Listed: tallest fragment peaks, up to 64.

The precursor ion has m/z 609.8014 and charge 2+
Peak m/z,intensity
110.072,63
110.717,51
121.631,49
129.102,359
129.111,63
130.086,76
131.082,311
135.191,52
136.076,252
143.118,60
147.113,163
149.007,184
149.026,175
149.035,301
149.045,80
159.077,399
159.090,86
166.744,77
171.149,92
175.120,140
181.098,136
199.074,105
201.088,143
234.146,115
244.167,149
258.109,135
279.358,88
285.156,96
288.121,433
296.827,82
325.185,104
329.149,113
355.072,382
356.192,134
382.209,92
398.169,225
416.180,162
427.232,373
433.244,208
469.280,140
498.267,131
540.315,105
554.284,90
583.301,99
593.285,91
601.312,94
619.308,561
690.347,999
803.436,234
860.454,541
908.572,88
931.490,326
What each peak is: [(147.113, "y1+"), (234.146, "y2+"), (433.244, "y4+"), (619.308, "y6+"), (690.347, "y7+"), (803.436, "y8+"), (860.454, "y9+"), (931.490, "y10+"), (159.077, "b2+"), (288.121, "b3+"), (416.180, "b5+"), (129.102, "y1-H2O+"), (130.086, "y1-NH3+"), (398.169, "b5-H2O+"), (131.082, "a2+"), (201.088, "int(AE)"), (258.109, "int(EAG)"), (329.149, "int(EAQ)")]
Possible peptides: {"SAEAGIAGEAQSK": "99%"}
Modifications: none; Elemental formula: C49H83N15O21; Monoisotopic mass: 1217.5888 Da; Precursor mass error: -0.4 ppm; Protein match: ATP-dependent RNA helicase DHX29 (DHX29, Q7Z478); Position in protein: 27-39; Protein's organism: Homo sapiens; Measured neutral mass: 1217.588 Da

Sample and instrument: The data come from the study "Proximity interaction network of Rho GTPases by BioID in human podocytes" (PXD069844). Organism: Homo sapiens. Digestion protease: trypsin. Source instrument: Orbitrap Fusion.